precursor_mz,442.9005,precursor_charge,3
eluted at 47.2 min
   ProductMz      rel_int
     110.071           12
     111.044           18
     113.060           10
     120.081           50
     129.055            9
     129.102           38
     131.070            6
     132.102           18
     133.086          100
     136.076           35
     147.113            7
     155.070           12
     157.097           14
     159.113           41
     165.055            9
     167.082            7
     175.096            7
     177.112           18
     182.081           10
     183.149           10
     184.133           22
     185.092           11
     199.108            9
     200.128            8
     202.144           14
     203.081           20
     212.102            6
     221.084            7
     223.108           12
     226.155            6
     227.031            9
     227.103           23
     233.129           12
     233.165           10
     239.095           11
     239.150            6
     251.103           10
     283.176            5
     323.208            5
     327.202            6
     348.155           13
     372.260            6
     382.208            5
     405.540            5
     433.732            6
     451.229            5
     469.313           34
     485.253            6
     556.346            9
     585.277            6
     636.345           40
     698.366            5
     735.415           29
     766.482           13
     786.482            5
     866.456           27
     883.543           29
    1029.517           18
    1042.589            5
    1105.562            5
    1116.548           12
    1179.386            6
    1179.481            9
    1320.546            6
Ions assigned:
451.229 y3
636.345 y5
735.415 y6
866.456 y7
433.732 y7(2+)
1029.517 y8
1116.548 y9
183.149 a2
348.155 int. PSY
120.081 imm(F)
136.076 imm(Y)
Top hit: LPSYMVGKREF
Reliability: 99%
Mods: none
Chemical formula: C61H95N15O16S
Calculated monoisotopic mass: 1325.6802 Da
Precursor mass error: -0.4 ppm
Intensity explained: 26%
Neutral mass: 1325.680 Da
Order not fixed by the main ion series: L1-P2, G7-K8, R9-F11

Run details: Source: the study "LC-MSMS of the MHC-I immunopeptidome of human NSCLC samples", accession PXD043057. The sample was sourced from Homo sapiens. Recorded for this sample: material: lung tumor tissue; clinical group: non-small cell lung carcinoma; extract: MHC class I immunoprecipitation (W6/32), eluted peptides. Take into account that no protease digestion was applied to these peptides. The data come from orbitrap.